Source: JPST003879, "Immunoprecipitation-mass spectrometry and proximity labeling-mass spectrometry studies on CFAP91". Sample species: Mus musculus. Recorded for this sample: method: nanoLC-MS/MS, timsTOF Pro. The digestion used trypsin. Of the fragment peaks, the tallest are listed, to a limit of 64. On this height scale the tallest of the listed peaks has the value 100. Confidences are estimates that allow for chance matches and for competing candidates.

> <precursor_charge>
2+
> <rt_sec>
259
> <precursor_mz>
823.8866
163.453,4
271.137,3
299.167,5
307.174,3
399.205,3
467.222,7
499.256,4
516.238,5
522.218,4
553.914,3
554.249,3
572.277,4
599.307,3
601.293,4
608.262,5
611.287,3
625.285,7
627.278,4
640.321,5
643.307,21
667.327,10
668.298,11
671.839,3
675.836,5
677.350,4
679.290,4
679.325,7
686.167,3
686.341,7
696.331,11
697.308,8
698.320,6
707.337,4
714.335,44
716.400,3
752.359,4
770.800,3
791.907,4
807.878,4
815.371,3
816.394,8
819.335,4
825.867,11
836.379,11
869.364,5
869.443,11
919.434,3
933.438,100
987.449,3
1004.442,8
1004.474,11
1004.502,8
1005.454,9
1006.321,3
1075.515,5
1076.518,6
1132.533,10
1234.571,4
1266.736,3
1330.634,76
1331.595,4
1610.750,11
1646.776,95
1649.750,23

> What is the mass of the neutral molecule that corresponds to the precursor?
First m/z − 1.00728, then × 2: 1645.759 Da.

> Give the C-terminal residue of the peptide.
Arginine, R.

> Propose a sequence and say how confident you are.
NTTPTGAAPPAGM[Oxidation]TSTR
How sure: 99%
Also possible: none in contention

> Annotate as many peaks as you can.
467.22 is y9^2+, 554.25 is b6-18, 625.29 is b7-18, 643.31 is b7, 668.30 is y6, 686.34 is a8, 696.33 is b8-18, 697.31 is b8-17, 707.34 is y15-18^2+, 714.34 is b8, 815.37 is prec-17^2+, 836.38 is y8, 869.44 is y9-64, 933.44 is y9, 987.45 is y10-17, 1004.47 is y10, 1075.52 is y11, 1076.52 is y11 iso1, 1132.53 is y12, 1330.63 is y14, 1646.78 is prec

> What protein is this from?
Microtubule-associated protein 4 (Map4, P27546), residues 845 to 861.